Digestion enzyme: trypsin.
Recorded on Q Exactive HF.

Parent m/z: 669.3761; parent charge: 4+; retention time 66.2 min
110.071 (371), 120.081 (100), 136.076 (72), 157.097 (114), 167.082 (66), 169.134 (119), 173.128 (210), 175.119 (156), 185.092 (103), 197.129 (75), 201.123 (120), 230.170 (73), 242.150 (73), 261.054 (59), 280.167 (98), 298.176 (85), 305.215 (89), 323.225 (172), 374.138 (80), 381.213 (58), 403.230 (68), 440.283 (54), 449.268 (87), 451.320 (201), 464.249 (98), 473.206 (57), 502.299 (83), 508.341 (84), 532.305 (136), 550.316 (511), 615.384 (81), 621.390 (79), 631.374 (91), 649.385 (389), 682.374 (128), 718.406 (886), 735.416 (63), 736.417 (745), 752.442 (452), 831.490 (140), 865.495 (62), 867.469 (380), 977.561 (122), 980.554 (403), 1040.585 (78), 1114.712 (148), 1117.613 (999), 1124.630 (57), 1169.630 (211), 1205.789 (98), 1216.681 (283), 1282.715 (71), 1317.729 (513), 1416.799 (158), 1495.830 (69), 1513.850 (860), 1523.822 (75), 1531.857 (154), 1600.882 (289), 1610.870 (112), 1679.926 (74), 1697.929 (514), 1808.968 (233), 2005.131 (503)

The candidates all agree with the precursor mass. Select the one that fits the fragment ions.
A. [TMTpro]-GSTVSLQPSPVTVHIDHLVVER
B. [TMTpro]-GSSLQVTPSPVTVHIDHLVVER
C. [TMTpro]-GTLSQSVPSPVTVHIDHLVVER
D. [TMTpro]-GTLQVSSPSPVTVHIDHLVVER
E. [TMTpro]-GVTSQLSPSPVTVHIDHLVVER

Answer: A

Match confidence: 99%
Peaks accounted for: 110.07 is Imm-H, 157.10 is int(PS-CO), 167.08 is int(PS-H2O), 169.13 is int(PV-CO), 173.13 is int(TV-CO), 175.12 is y1, 185.09 is int(PS), 197.13 is int(PV), 201.12 is int(TV), 242.15 is int(LQ), 280.17 is int(PVT-H2O), 298.18 is int(PVT), 305.22 is tag ion, 381.21 is int(PSPV), 403.23 is y3, 449.27 is b2, 502.30 is y4, 532.31 is b3-H2O, 550.32 is b3, 615.38 is y5, 621.39 is a4, 631.37 is b4-H2O, 649.39 is b4, 718.41 is b5-H2O, 735.42 is y6-NH3, 736.42 is b5, 752.44 is y6, 831.49 is b6-H2O, 867.47 is y7, 977.56 is b7, 980.55 is y8, 1117.61 is y9, 1216.68 is y10, 1317.73 is y11, 1416.80 is y12, 1495.83 is y13-H2O, 1513.85 is y13, 1600.88 is y14, 1679.93 is y15-H2O, 1697.93 is y15, 1808.97 is y16-NH3